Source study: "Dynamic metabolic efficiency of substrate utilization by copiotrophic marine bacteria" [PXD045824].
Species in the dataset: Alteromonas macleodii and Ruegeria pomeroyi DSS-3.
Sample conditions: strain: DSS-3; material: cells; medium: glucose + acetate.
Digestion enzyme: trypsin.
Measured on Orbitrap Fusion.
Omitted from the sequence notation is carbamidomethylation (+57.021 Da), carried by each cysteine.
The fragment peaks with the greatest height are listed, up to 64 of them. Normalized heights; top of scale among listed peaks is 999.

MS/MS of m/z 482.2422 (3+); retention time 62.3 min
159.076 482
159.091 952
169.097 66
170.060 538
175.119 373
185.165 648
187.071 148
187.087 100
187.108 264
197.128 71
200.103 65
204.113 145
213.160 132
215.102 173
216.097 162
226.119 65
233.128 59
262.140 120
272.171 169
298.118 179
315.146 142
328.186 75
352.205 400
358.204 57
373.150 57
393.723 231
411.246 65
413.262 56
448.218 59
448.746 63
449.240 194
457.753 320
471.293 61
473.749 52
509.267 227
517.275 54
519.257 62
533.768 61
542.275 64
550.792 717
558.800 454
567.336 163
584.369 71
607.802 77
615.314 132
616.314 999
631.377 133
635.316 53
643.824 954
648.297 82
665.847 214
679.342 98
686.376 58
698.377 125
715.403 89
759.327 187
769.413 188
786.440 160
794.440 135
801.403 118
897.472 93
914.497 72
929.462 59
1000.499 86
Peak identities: 159.08 (b2); 159.09 (imm. W); 175.12 (y1); 187.07 (int(GE)); 200.10 (int(QA)); 216.10 (b3); 272.17 (y2); 315.15 (int(WQ)); 358.20 (y6++); 373.15 (int(GEW)); 393.72 (y7++); 411.25 (y3-NH3); 449.24 (y8-NH3++); 457.75 (y8++); 542.28 (y9-NH3++); 550.79 (y9++); 567.34 (y5-NH3); 615.31 (y10++); 635.32 (y11-NH3++); 643.82 (y11++); 679.34 (y12++); 698.38 (y6-NH3); 715.40 (y6); 769.41 (y7-NH3); 786.44 (y7); 897.47 (y8-NH3); 914.50 (y8)
Assignment: SAGEWQAMGVRPR - 99%
Calculated mass: 1443.7041 Da
Error: +0.5 ppm
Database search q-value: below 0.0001
Source protein: Lytic murein transglycosylase (SPO3226, Q5LNH9)
Residues: 252-264
Protein's organism: Ruegeria pomeroyi